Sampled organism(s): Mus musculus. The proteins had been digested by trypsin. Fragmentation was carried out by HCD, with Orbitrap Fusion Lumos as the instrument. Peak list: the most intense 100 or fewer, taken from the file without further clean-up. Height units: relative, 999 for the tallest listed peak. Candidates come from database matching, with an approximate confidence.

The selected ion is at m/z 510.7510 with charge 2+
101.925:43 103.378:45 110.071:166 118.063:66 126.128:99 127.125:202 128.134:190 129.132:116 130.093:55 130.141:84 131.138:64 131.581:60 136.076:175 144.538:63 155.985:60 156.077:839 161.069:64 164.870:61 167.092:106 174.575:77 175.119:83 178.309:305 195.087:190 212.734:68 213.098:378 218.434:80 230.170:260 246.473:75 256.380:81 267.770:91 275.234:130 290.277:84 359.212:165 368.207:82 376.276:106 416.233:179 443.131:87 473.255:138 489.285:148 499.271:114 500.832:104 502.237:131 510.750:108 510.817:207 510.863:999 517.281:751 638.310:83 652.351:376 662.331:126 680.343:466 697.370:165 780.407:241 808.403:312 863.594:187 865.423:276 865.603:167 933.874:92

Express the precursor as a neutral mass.
Mass (neutral) 1019.487 Da, computed as (m/z − 1.00728) × 2.

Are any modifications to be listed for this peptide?
Yes, it bears a TMT 6/10/11-plex tag on the N-terminus.

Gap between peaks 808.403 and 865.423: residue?
Spacing 57.020 -> glycine (G), residue mass 57.021.

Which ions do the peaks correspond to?
156.08,y(1)
517.28,b(3)
680.34,b(4)
213.10,y(2)
652.35,a(4)
808.40,b(5)
865.42,b(6)
230.17,tag ion
780.41,a(5)
127.13,reporter
195.09,y(2)-H2O
128.13,reporter
416.23,b(2)
136.08,Y immonium
110.07,H immonium
359.21,b(1)
489.29,a(3)
502.24,precursor-NH3(2+)
662.33,b(4)-H2O
129.13,reporter
499.27,b(3)-H2O
510.75,precursor(2+)
126.13,reporter
130.14,reporter
131.14,reporter

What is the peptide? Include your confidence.
[TMT6plex]-EGTYQGH
P(correct): 98%

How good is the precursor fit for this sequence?
By calculation the m/z is 510.7510, which means an error of -0.1 ppm.

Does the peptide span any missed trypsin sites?
Zero missed sites.

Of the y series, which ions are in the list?
y1 and y2.

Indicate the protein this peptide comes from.
Cytochrome c oxidase subunit 3 (mt-Co3, P00416), residues 64 to 70; it is shared, with other genes numbering 2.